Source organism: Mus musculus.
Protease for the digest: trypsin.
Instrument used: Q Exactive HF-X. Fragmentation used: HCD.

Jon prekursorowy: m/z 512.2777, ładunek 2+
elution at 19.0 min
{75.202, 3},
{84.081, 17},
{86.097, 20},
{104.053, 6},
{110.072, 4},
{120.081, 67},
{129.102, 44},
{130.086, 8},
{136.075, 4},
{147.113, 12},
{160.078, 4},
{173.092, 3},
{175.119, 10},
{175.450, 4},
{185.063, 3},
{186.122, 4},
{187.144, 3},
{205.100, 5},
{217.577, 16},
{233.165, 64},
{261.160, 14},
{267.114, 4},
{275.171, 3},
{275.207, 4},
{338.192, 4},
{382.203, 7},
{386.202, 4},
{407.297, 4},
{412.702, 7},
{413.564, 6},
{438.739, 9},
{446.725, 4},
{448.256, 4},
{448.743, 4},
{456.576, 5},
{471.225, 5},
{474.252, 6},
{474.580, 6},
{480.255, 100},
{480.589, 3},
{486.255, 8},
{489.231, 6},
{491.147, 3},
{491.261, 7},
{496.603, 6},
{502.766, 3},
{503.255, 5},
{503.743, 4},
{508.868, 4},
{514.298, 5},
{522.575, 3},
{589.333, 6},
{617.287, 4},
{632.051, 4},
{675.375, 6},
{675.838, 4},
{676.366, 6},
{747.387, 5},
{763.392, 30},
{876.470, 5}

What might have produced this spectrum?
FLSSGKEQK
How sure: 99%
Could also be: none

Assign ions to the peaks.
147.113 y1 +K, 275.171 y2 +Q, 589.333 y5 +GKE, 676.366 y6 +S, 763.392 y7 +S, 382.203 y7++, 876.470 y8 +L, 438.739 y8++, 261.160 b2 +FL, 129.102 y1-H2O, 130.086 y1-NH3, 386.202 y3-H2O, 514.298 y4-H2O, 233.165 a2, 186.122 internal GK, 84.081 imm(K-NH3), 86.097 imm(L/I), 120.081 imm(F)

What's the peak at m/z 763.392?
m/z: 763.392 | Ion: y7 | Description: the last 7 residues (SSGKEQK), charge 1+

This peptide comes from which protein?
Death-inducer obliterator 1 (Dido1, Q8C9B9), residues 425 to 433.